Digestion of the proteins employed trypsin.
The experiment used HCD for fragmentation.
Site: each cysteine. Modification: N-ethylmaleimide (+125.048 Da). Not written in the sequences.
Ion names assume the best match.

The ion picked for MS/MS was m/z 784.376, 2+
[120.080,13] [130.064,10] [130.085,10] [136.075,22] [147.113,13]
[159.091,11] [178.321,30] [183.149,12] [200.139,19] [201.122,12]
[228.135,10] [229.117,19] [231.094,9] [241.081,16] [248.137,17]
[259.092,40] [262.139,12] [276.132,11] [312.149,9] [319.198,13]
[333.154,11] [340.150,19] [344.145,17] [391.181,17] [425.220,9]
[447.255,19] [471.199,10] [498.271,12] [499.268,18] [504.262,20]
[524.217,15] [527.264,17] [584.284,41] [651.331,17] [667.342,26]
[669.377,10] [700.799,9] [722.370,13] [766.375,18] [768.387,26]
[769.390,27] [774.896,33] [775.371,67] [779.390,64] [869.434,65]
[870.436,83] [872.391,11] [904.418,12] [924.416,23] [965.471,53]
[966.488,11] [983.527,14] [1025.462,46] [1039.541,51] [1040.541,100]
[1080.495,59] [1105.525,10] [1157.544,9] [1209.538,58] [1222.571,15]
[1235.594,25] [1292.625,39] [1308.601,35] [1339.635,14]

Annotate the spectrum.
  120.080 immonium F
  130.085 y1-NH3
  147.113 y1
  248.137 a2
  262.139 y2
  276.132 b2
  333.154 b3
  524.217 y4
  775.371 parent-H2O++
  924.416 y8
  1025.462 y9
  1157.544 b11-H2O
  1235.594 y11
  1292.625 y12

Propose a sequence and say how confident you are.
1. QFGPITDATLMMDK (0.99)

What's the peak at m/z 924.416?
The ion at m/z 924.416 is y8, corresponding to the last 8 residues (DATLMMDK), charge 1+.

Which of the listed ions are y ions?
y1, y2, y4, y8, y9, y11 and y12.

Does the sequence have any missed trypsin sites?
No.

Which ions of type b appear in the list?
b2 and b3.